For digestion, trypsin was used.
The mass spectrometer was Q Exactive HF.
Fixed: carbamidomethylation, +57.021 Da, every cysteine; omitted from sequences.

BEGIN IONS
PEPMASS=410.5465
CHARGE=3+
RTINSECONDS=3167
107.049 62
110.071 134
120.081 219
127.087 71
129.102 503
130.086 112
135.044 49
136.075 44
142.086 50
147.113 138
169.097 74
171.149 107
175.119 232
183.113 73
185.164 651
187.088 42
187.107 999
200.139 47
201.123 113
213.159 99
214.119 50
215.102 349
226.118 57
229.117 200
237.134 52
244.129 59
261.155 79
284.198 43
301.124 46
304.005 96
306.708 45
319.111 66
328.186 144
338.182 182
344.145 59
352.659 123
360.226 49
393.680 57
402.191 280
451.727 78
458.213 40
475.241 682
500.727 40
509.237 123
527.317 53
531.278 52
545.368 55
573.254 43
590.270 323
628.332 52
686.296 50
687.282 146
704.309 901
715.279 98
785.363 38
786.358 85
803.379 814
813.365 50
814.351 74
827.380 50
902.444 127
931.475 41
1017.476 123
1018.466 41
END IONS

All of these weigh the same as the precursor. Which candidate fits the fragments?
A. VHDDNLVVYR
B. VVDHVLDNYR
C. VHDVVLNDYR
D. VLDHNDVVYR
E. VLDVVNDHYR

Final answer: E, VLDVVNDHYR.

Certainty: firm
Peaks accounted for: 110.071 = imm. H | 136.075 = imm. Y | 175.119 = y1 | 185.164 = a2 | 187.107 = int. DV-CO | 201.123 = int. LD-CO | 213.159 = b2 | 214.119 = int. VN | 215.102 = int. DV | 229.117 = int. LD | 328.186 = b3 | 338.182 = y2 | 344.145 = y5-NH3 2+ | 352.659 = y5 2+ | 393.680 = y6-NH3 2+ | 402.191 = y6 2+ | 451.727 = y7 2+ | 458.213 = y3-NH3 | 475.241 = y3 | 500.727 = y8-NH3 2+ | 509.237 = y8 2+ | 590.270 = y4 | 686.296 = y5-H2O | 687.282 = y5-NH3 | 704.309 = y5 | 785.363 = y6-H2O | 786.358 = y6-NH3 | 803.379 = y6 | 902.444 = y7 | 1017.476 = y8